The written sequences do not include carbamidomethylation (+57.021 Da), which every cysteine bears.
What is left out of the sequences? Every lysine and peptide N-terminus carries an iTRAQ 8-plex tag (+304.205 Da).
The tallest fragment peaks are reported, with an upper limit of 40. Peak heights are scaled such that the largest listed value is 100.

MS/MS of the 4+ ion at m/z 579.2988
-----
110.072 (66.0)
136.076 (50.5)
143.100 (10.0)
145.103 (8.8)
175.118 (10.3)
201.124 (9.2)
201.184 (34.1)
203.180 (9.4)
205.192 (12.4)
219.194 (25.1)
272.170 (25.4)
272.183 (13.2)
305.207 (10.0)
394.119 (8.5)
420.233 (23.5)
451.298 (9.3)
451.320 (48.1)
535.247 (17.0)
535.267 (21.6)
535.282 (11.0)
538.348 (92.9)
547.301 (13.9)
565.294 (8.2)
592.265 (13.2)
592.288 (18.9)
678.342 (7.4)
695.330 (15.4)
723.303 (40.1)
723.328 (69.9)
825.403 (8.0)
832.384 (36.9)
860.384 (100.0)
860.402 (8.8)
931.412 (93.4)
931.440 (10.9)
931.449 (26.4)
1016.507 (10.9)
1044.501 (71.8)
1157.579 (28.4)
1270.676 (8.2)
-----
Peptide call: DN(+0.98)GMHALIIYDDLSK
Confidence: almost certain, 99%
Competing matches: nothing close
Mods: deamidation on N2 | Chemical formula: C88[13C]14H164N24[15N]2O32S | Matched intensity: 71% | Cleavages seen: 12 of 14 | Protein: ATP synthase subunit alpha (atp1, A0A8F2YUP9) | Protein positions: 262-276
Peaks accounted for:
- 110.072: imm. H
- 136.076: imm. Y
- 201.124: int LS
- 305.207: whole tag
- 394.119: int YDD
- 420.233: b1
- 451.320: y1
- 535.267: b2
- 538.348: y2
- 592.288: b3
- 695.330: a4
- 723.328: b4
- 832.384: b12++
- 860.384: b5
- 931.412: b6
- 1016.507: a7
- 1044.501: b7
- 1157.579: b8
- 1270.676: b9

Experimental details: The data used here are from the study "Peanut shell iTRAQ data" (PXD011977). The sample comes from Arachis hypogaea. Sample conditions: run type: fraction series; material: shell; extract: high-pH reversed-phase peptide fraction; itraq channels: mixed treatment conditions. Proteolytic enzyme: trypsin. MS used: TripleTOF 5600.